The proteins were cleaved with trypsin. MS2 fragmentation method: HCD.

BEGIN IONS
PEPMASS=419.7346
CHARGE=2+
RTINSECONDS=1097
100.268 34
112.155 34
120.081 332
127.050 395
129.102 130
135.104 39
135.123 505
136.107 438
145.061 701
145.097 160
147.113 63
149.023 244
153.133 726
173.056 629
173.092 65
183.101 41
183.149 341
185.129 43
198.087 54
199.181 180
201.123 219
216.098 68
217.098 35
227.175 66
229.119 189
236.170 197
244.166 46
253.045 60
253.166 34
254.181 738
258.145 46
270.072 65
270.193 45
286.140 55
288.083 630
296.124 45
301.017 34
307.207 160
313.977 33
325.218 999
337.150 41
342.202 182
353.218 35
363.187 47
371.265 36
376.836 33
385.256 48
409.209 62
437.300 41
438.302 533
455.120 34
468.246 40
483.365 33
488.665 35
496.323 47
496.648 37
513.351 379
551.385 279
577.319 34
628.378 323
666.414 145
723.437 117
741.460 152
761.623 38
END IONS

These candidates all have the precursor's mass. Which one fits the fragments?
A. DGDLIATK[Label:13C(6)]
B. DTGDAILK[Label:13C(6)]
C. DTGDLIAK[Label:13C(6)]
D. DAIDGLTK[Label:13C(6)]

A, peptide DGDLIATK[Label:13C(6)]. Matched b and y ions by option: 9 for A, 2 for B, 2 for C and 3 for D.

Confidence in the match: 0.99
Identified fragments: {"y1-H2O": 135.123, "y1-NH3": 136.107, "a2": 145.061, "int(AT-CO)": 145.097, "y1": 153.133, "b2": 173.056, "int(AT)": 173.092, "int(IA)": 185.129, "int(LI-CO)": 199.181, "int(DL-CO)": 201.123, "int(LI)": 227.175, "int(DL)": 229.119, "y2-H2O": 236.170, "y2": 254.181, "b3-H2O": 270.072, "int(GDL)": 286.140, "b3": 288.083, "y3-H2O": 307.207, "y3": 325.218, "int(DLI)": 342.202, "y7-H2O²⁺": 353.218, "y4": 438.302, "y5": 551.385, "y6": 666.414, "y7": 723.437}